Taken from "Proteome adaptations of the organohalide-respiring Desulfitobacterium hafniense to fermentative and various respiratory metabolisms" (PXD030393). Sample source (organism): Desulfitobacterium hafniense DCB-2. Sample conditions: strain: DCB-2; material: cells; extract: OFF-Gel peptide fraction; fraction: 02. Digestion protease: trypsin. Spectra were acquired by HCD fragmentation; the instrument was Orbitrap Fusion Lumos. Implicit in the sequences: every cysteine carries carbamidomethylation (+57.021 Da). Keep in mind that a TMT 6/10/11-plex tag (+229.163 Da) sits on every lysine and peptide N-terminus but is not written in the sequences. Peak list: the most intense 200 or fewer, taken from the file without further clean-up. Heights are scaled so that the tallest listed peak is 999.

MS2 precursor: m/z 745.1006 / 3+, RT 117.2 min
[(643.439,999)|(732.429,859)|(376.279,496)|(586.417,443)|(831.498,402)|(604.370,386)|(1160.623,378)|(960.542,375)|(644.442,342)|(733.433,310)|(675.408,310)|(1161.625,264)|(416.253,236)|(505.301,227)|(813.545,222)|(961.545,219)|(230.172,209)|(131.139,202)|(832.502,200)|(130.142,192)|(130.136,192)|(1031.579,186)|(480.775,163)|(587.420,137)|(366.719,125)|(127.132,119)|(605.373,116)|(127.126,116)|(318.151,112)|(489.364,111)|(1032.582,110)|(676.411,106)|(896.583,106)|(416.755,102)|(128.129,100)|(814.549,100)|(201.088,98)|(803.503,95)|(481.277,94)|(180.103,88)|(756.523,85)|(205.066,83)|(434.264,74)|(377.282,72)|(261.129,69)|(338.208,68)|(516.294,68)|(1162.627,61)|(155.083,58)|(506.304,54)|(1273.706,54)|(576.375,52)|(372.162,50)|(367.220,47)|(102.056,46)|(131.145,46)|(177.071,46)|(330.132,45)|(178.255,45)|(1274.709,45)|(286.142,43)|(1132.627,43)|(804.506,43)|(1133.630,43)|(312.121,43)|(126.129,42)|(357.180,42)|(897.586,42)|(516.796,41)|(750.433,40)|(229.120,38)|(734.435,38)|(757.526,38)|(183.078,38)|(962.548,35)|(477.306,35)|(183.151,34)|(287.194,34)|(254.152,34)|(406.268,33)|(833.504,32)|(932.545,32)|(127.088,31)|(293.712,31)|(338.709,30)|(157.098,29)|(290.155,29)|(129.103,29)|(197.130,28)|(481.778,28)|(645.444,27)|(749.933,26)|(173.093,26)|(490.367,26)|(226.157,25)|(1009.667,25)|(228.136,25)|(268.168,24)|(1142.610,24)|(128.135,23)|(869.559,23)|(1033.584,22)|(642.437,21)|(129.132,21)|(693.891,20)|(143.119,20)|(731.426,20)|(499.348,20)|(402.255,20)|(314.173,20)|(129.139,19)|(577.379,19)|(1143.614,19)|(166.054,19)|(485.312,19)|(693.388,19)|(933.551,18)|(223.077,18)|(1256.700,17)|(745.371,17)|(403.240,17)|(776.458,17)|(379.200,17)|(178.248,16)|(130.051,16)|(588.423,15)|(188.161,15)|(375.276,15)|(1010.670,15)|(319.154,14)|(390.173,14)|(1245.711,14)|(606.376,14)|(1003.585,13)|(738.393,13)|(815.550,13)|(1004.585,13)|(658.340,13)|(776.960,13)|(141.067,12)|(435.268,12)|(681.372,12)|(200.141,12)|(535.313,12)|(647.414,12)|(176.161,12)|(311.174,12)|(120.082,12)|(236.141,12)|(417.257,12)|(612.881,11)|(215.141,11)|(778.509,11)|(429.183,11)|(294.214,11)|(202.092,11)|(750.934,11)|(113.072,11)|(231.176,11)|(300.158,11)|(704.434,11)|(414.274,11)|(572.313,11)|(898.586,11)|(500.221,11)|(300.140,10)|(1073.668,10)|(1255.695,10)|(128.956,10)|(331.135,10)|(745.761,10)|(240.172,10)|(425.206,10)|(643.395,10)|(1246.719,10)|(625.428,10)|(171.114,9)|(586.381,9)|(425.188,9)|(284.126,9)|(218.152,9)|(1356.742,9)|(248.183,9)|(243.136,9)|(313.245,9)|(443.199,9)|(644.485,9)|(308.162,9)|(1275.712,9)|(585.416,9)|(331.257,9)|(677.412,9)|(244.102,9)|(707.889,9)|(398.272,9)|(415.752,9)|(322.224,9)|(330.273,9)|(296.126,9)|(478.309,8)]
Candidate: GFAVAGVEAELM[Oxidation]GIGPIK
Assignment confidence: 99%
Modifications: oxidation on M12
Molecular formula: C96[13C]8H171N21[15N]2O28S
Precursor error: +9.2 ppm
Share of listed intensity explained: 86%
Bonds covered: 17 of 17
From protein: Acetyl-CoA acetyltransferase (Dhaf_4531, B8FWN4)
Protein positions: 269-286
Protein's organism: Desulfitobacterium hafniense
Residues the ladder does not order: none
Interpreted peaks:
Imm-E: 102.056
Imm-F: 120.082
reporter: 126.129
internal GP-28: 127.088
reporter: 127.126
reporter: 127.132
reporter: 128.129
reporter: 128.135
internal GV-28: 129.103
reporter: 129.132
reporter: 129.139
reporter: 130.136
reporter: 130.142
reporter: 131.139
reporter: 131.145
internal AV-28: 143.119
internal GP: 155.083
internal GV: 157.098
internal AV: 171.114
internal EA-28: 173.093
internal M[Oxidation]G-28: 177.071
internal EA-18: 183.078
internal EA: 201.088
internal EA isotope: 202.092
internal M[Oxidation]G: 205.066
internal EL-28: 215.141
internal VAG: 228.136
internal VE: 229.120
whole tag: 230.172
whole tag isotope: 231.176
internal EL: 243.136
internal LM[Oxidation]: 261.129
internal IGP: 268.168
internal GVE: 286.142
b1: 287.194
y3(2+): 293.712
y3(2+) isotope: 294.214
internal VEA: 300.158
internal EAE-18: 312.121
internal AEL: 314.173
internal LM[Oxidation]G: 318.151
internal LM[Oxidation]G isotope: 319.154
y4(2+): 322.224
internal EAE: 330.132
internal EAE isotope: 331.135
internal AGVE: 357.180
internal ELM[Oxidation]-18: 372.162
y1: 376.279
y1 isotope: 377.282
internal ELM[Oxidation]: 390.173
a2: 406.268
b2-18: 416.253
b2-18 isotope: 417.257
b2: 434.264
b2 isotope: 435.268
a3: 477.306
a3 isotope: 478.309
y2: 489.364
y2 isotope: 490.367
b3: 505.301
b3 isotope: 506.304
a4: 576.375
a4 isotope: 577.379
y3: 586.417
y3 isotope: 587.420
y3 2nd isotope: 588.423
b4: 604.370
b4 isotope: 605.373
b4 2nd isotope: 606.376
y4-18: 625.428
y4: 643.439
y4 isotope: 644.442
y4 2nd isotope: 645.444
a5: 647.414
b5: 675.408
b5 isotope: 676.411
b5 2nd isotope: 677.412
y11-17(2+): 693.388
y11-17(2+) isotope: 693.891
a6: 704.434
b6: 732.429
b6 isotope: 733.433
b6 2nd isotope: 734.435
y5: 756.523
y5 isotope: 757.526
a7: 803.503
a7 isotope: 804.506
y6: 813.545
y6 isotope: 814.549
y6 2nd isotope: 815.550
b7: 831.498
b7 isotope: 832.502
b7 2nd isotope: 833.504
y7-64: 896.583
y7-64 isotope: 897.586
y7-64 2nd isotope: 898.586
a8: 932.545
a8 isotope: 933.551
b8: 960.542
b8 isotope: 961.545
b8 2nd isotope: 962.548
a9: 1003.585
a9 isotope: 1004.585
y8-64: 1009.667
y8-64 isotope: 1010.670
b9: 1031.579
b9 isotope: 1032.582
b9 2nd isotope: 1033.584
y8: 1073.668
a10: 1132.627
a10 isotope: 1133.630
b10-18: 1142.610
b10-18 isotope: 1143.614
b10: 1160.623
b10 isotope: 1161.625
b10 2nd isotope: 1162.627
a11: 1245.711
a11 isotope: 1246.719
b11-18: 1255.695
b11: 1273.706
b11 isotope: 1274.709
b11 2nd isotope: 1275.712
b12-64: 1356.742